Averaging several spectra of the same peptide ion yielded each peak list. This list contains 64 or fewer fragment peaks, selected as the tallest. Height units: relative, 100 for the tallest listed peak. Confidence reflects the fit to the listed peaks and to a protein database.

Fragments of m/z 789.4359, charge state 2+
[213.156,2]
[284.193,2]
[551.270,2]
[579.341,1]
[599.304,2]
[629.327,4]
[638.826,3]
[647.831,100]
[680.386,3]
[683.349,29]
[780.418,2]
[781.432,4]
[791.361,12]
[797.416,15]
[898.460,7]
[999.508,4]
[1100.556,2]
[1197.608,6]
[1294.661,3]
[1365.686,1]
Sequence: IVAPPTTTPAPQAASR (secure)
Formula: C69H116N20O22
Calculated monoisotopic mass: 1576.8573 Da
Matched intensity: 93%
Bonds covered: 8 of 15
Order taken from the database: I1-V2, P9-A10, P11-R16
Peak annotations: 629.33 (y6), 797.42 (y8), 898.46 (y9), 999.51 (y10), 1100.56 (y11), 1197.61 (y12), 599.30 (y12 2+), 1294.66 (y13), 647.83 (y13 2+), 1365.69 (y14), 683.35 (y14 2+), 213.16 (b2), 284.19 (b3), 579.34 (b6), 680.39 (b7), 781.43 (b8), 638.83 (y13-H2O 2+), 780.42 (prec-H2O 2+)

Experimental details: The origin of the sample is Zea mays. The spectra were recorded with CID fragmentation.